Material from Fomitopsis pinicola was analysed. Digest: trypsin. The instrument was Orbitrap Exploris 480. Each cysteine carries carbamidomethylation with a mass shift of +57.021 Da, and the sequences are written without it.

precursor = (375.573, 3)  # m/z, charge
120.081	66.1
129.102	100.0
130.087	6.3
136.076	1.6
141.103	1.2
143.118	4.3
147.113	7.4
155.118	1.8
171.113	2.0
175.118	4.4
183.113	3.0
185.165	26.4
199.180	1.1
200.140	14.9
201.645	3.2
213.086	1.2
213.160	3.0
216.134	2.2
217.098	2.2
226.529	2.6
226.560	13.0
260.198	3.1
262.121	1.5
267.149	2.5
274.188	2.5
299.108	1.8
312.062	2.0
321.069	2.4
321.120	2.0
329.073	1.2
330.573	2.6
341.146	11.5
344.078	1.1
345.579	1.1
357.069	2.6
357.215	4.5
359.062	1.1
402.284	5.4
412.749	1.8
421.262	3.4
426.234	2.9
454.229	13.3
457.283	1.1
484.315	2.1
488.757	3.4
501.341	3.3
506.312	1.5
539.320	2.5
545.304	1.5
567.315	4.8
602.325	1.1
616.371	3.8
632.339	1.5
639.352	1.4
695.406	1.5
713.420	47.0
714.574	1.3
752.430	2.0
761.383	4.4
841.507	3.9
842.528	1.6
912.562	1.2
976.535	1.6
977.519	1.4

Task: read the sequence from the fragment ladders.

The precursor ion at m/z 375.573 carries charge 3+, so its neutral mass is 1123.697 Da.

y series, reading in from the C-terminus, initial value water plus a proton (19.018):
y1 147.113: +128.095 = K
y2 260.198: +113.085 = L/I
y4 501.341: +241.143 = possibly L/I + Q
y5 616.371: +115.030 = D
y6 713.420: +97.049 = P
y7 841.507: +128.087 = K
y8 912.562: +71.055 = A
Last y -> MH+ (whole peptide): 212.14 = possibly L/I + V

From a start of one proton (1.007), the b ions read from the N-terminal end:
b2 213.160: +212.153 = possibly L/I + V
b ion 752.430: +539.270 = unidentified residues
Beyond the last b ion, up to the whole peptide (MH+, less water): 354.26 = unidentified residues

The complement of y 501.341 lies 128.06 from b 752.430: Q
The complement of y 260.198 lies 113.08 from b 752.430: L/I

That gives <212.153>AKPDQLLK; these steps do not settle the rest. Any L could be I.

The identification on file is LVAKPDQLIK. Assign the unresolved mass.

LV accounts for the 212.153 gap (calc. 212.152).
Peptide mass: 1123.696 Da (calculated).

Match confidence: firm, 99%
Marked peaks: y_1-H2O 129.10, y_1-NH3 130.09, y_1 147.11, a_2 185.17, b_2 213.16, y_2 260.20, internal PDQ 341.15, y_6 2+ 357.22, y_7-NH3 2+ 412.75, y_7 2+ 421.26, internal PDQL 454.23, y_4-NH3 484.32, y_4 501.34, y_9 2+ 506.31, internal PDQLI 567.32, y_5 616.37, y_6-H2O 695.41, y_6 713.42, b_7 752.43, y_7 841.51, y_8 912.56